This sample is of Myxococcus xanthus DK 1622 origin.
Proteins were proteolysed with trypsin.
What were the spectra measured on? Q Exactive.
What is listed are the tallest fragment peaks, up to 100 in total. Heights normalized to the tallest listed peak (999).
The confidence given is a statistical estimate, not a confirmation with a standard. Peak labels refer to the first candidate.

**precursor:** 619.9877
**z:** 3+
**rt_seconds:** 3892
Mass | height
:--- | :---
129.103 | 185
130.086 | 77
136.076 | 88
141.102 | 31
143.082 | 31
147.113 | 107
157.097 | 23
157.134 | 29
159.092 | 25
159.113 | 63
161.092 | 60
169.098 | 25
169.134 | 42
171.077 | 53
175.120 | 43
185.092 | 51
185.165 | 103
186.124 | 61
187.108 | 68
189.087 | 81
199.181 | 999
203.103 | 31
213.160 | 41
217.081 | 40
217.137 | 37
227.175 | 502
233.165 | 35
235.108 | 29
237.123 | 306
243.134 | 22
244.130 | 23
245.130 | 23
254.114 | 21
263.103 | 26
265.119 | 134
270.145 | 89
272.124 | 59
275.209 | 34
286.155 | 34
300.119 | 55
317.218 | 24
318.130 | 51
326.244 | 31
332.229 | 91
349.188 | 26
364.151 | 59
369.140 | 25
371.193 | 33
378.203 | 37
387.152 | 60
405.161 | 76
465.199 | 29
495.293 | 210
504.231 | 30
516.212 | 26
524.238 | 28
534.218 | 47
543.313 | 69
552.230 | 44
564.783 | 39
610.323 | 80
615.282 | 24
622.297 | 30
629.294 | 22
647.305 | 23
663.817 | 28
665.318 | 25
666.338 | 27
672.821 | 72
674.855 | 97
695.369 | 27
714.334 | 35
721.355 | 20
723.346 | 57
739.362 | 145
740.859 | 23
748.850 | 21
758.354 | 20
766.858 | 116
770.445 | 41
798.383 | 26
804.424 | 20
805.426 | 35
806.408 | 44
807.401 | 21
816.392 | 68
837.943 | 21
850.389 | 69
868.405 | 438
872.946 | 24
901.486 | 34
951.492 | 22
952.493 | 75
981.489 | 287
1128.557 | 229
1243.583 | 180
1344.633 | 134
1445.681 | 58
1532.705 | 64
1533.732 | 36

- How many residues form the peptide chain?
  The peptide has 16 residues.

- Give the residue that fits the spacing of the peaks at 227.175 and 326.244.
  The spacing of 99.069 matches valine (V), whose residue mass is 99.068.

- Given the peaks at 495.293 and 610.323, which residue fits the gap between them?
  The gap is 115.030, which matches aspartate (D), residue mass 115.027.

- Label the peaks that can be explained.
  - 129.103: y1-H2O
- 130.086: y1-NH3
- 136.076: Imm-Y
- 147.113: y1
- 159.113: int. VS-CO
- 161.092: int. ST-CO
- 169.098: int. VS-H2O
- 171.077: int. ST-H2O
- 185.092: int. TT-H2O
- 185.165: int. LV-CO
- 186.124: int. GK
- 187.108: int. VS
- 189.087: int. ST
- 199.181: a2
- 203.103: int. TT
- 213.160: int. LV
- 217.081: int. TD
- 227.175: b2
- 235.108: int. DF-CO
- 243.134: int. IE
- 263.103: int. DF
- 275.209: y2
- 300.119: int. TTD-H2O
- 318.130: int. TTD
- 326.244: b3
- 332.229: y3
- 349.188: int. YGK
- 364.151: int. TDF
- 405.161: int. STTD
- 465.199: int. TTDF
- 495.293: y4
- 564.783: y9++
- 610.323: y5
- 622.297: y10++
- 663.817: y11-H2O++
- 672.821: y11++
- 714.334: y12-H2O++
- 721.355: y6-H2O
- 723.346: y12++
- 739.362: y6
- 758.354: y13-NH3++
- 766.858: y13++
- 816.392: y14++
- 850.389: y7-H2O
- 868.405: y7
- 981.489: y8
- 1128.557: y9
- 1243.583: y10
- 1344.633: y11
- 1445.681: y12
- 1532.705: y13

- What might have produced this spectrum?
  LLVSTTDFIEEDYGKK
Reliability: 99%